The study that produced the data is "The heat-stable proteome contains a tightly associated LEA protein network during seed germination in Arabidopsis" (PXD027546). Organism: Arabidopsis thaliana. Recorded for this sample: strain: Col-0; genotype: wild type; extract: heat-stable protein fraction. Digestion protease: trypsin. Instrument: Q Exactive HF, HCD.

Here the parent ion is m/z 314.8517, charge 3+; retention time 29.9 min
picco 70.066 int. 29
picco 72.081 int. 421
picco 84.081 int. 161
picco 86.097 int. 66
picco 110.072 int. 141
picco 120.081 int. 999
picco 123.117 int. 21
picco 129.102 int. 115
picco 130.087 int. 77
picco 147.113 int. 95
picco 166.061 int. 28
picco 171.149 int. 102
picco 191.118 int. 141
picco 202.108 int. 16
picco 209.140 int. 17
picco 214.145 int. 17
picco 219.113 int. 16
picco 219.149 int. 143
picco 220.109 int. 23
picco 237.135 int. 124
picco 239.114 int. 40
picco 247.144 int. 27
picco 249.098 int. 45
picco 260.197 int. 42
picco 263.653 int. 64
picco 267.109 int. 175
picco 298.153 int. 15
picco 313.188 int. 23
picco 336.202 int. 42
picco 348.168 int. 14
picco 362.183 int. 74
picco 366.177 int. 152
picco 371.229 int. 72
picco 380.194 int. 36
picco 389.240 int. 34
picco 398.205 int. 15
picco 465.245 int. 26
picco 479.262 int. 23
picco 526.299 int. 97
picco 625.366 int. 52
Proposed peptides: {"AFVVHELK": "firm"}
Calculated mass: 941.5335 Da
Precursor error: -0.2 ppm
Share of listed intensity explained: 93%
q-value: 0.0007
Measured neutral mass: 941.533 Da
Order not fixed by the main ion series: A1-F2
Fragment matches:
picco 70.066 int. 29 [n/a]
picco 72.081 int. 421 [immonium V]
picco 84.081 int. 161 [immonium K-NH3]
picco 86.097 int. 66 [immonium L/I]
picco 110.072 int. 141 [immonium H]
picco 120.081 int. 999 [immonium F]
picco 123.117 int. 21 [n/a]
picco 129.102 int. 115 [y(1)-H2O]
picco 130.087 int. 77 [y(1)-NH3]
picco 147.113 int. 95 [y(1)]
picco 166.061 int. 28 [n/a]
picco 171.149 int. 102 [n/a]
picco 191.118 int. 141 [a(2)]
picco 202.108 int. 16 [n/a]
picco 209.140 int. 17 [VH-CO internal]
picco 214.145 int. 17 [n/a]
picco 219.113 int. 16 [b(2)]
picco 219.149 int. 143 [FV-CO internal]
picco 220.109 int. 23 [n/a]
picco 237.135 int. 124 [VH internal]
picco 239.114 int. 40 [HE-CO internal]
picco 247.144 int. 27 [FV internal]
picco 249.098 int. 45 [HE-H2O internal]
picco 260.197 int. 42 [y(2)]
picco 263.653 int. 64 [y(4)^2]
picco 267.109 int. 175 [HE internal]
picco 298.153 int. 15 [n/a]
picco 313.188 int. 23 [y(5)^2]
picco 336.202 int. 42 [VVH internal]
picco 348.168 int. 14 [VHE-H2O internal]
picco 362.183 int. 74 [HEL-H2O internal]
picco 366.177 int. 152 [VHE internal]
picco 371.229 int. 72 [y(3)-H2O]
picco 380.194 int. 36 [HEL internal]
picco 389.240 int. 34 [y(3)]
picco 398.205 int. 15 [n/a]
picco 465.245 int. 26 [VVHE internal]
picco 479.262 int. 23 [VHEL internal]
picco 526.299 int. 97 [y(4)]
picco 625.366 int. 52 [y(5)]